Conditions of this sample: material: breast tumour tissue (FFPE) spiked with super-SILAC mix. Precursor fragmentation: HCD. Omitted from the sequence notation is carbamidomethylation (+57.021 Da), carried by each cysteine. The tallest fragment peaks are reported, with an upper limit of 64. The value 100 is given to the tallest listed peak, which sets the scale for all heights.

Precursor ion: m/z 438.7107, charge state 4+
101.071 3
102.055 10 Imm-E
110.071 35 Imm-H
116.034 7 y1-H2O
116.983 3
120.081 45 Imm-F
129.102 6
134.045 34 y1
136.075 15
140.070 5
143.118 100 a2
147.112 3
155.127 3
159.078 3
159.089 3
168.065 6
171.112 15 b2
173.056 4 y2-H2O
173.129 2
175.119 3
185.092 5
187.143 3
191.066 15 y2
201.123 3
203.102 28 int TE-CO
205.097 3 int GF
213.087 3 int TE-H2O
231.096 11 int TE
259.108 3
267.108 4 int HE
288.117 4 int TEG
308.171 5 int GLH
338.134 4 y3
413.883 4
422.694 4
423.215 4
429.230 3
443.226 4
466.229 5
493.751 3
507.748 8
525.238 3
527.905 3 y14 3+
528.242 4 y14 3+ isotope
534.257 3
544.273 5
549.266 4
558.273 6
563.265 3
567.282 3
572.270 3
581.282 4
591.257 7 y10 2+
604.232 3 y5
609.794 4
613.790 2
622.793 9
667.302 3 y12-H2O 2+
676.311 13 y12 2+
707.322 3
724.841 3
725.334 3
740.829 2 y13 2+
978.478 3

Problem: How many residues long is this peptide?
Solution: It has 16 residues.

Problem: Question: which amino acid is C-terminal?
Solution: Aspartate (D)

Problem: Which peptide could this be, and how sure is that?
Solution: GLTEGLHGFHVHEFGD (firm)

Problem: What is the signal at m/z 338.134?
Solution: It is y3 at m/z 338.134: the last 3 residues (FGD), charge 1+.

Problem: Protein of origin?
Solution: Superoxide dismutase [Cu-Zn] (SOD1, P00441), residues 38 to 53.

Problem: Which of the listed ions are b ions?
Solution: b2.